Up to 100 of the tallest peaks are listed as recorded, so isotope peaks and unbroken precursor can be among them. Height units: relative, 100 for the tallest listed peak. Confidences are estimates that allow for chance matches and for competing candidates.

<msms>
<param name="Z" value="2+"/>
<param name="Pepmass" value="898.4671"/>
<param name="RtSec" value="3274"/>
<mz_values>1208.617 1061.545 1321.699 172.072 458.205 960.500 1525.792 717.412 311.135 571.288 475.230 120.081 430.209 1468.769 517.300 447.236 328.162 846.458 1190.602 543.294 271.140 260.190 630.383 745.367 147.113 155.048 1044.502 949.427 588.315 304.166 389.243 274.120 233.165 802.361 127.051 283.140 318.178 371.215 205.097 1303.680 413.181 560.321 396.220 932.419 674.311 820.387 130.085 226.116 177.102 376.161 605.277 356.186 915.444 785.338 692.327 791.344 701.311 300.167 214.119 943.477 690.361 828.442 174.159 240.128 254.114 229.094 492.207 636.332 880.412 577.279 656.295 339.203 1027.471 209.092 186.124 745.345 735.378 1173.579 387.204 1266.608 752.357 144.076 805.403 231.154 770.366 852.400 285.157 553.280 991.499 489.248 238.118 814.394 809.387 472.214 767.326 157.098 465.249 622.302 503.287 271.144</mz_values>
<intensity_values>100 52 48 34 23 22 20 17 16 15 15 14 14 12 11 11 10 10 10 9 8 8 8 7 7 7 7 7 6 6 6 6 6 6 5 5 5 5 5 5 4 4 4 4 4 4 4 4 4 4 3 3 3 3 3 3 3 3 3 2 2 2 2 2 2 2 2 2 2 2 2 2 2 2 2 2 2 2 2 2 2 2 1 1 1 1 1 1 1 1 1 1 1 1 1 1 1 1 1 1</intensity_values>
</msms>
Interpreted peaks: 1208.62 y10, 1061.55 y9, 1321.70 y11, 172.07 b2, 458.21 b5-NH3, 960.50 y8, 1525.79 y13, 717.41 y6, 311.14 b4-NH3, 571.29 b6-NH3, 475.23 b5, 120.08 imm F, 1468.77 y12, 517.30 y4, 447.24 a5, 328.16 b4, 846.46 y7, 1190.60 y10-H2O, 271.14 b3, 630.38 y5, 147.11 y1, 155.05 b2-NH3, 588.32 b6, 304.17 internal-VGF, 389.24 y3, 205.10 internal-GF, 1303.68 y11-H2O, 560.32 a6, 130.09 y1-NH3, 177.10 internal-GF-CO, 300.17 a4, 214.12 internal-NV, 943.48 y8-NH3, 828.44 y7-H2O, 254.11 b3-NH3, 492.21 internal-FTNE, 186.12 internal-NV-CO, 735.38 b7, 144.08 a2, 157.10 internal-VG, 465.25 internal-GFIF
Match: GNVGFIFTNESLQEIK, probability 0.99
Modified residues: none
Formula: C81H126N20O26
Error: +2.5 ppm
Intensity explained: 74%
Bond coverage: 13 of 15
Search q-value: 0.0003
Neutral mass: 1794.920 Da

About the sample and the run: Protease: trypsin.